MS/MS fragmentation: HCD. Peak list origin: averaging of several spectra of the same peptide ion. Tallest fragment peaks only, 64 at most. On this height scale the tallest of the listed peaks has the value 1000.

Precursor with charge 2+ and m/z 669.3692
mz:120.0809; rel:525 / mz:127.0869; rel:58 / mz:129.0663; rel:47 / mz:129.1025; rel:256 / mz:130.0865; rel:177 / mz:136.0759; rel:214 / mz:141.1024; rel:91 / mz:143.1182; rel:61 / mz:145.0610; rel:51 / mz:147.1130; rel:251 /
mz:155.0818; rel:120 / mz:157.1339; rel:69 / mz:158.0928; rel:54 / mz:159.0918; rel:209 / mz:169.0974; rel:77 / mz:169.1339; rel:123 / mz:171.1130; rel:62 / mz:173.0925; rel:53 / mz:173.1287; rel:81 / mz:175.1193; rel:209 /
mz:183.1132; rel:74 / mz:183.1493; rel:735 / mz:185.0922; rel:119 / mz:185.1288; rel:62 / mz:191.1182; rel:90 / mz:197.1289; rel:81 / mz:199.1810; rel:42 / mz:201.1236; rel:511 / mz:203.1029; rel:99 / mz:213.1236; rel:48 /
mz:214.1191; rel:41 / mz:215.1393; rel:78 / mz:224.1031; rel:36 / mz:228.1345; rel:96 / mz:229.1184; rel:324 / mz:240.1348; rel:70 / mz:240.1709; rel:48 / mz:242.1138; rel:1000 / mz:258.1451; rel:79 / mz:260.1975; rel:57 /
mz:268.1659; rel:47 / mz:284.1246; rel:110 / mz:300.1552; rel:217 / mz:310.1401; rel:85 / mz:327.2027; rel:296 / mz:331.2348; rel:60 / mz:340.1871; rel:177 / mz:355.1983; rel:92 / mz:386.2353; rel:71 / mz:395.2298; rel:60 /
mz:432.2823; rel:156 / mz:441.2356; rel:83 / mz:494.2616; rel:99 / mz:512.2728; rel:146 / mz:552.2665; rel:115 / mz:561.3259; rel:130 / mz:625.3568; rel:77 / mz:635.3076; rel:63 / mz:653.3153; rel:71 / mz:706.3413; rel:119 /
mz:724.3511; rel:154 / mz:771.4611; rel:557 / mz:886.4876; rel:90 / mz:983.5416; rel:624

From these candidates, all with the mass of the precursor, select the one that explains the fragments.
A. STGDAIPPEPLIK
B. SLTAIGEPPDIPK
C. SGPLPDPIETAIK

C.

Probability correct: 99%
Identified fragments: b3 = 242.1138 | y9 = 983.5416 | y7 = 771.4611 | a4 = 327.2027 | y1-H2O = 129.1025 | y1 = 147.1130 | int. PIE = 340.1871 | y1-NH3 = 130.0865 | y4 = 432.2823 | int. PIETA = 512.2728 | y5 = 561.3259 | int. PDPIE = 552.2665 | b4 = 355.1983 | y8 = 886.4876 | int. PDP = 310.1401 | int. PIET = 441.2356 | int. PIETAI = 625.3568 | int. PDPIET = 653.3153 | y7^2 = 386.2353 | y3 = 331.2348 | y2 = 260.1975 | b2 = 145.0610 | int. GPL = 268.1659 | a3 = 214.1191 | b3-H2O = 224.1031